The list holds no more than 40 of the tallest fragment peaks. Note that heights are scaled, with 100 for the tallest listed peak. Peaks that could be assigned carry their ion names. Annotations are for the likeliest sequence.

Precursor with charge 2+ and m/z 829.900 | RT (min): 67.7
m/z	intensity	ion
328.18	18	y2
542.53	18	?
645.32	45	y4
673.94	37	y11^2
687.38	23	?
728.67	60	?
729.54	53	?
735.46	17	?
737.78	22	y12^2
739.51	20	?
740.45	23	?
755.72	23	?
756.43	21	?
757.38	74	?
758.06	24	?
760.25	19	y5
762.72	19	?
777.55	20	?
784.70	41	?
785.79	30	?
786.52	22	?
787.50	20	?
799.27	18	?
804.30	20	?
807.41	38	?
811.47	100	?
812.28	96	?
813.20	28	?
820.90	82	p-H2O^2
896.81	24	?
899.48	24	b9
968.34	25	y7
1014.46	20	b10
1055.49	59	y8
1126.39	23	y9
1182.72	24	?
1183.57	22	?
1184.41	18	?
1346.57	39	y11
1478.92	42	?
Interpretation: AIQYGASAHDWMFR(+6) [confident, 99%]
Modified residues: a heavy SILAC label on R14; Chemical formula: C69[13C]6H105N21O20S; Bond coverage: 8 of 13; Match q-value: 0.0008; Protein: Branched-chain-amino-acid aminotransferase, mitochondrial (Bcat2, O35855); Residues: 379-392; Observed mass: 1657.785 Da

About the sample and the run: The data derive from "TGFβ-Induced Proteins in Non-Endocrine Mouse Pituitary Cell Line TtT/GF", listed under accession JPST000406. Material from Mus musculus was analysed. Recorded for this sample: strain: TtT/GF; material: cultured cells; silac mix: vehicle (light) and SB431542 TGFβ receptor I inhibitor (heavy); fraction: fraction 16. enzyme=trypsin. Mass spectrometer: LTQ Orbitrap. The fragment scans are low resolution (about ±0.5 m/z).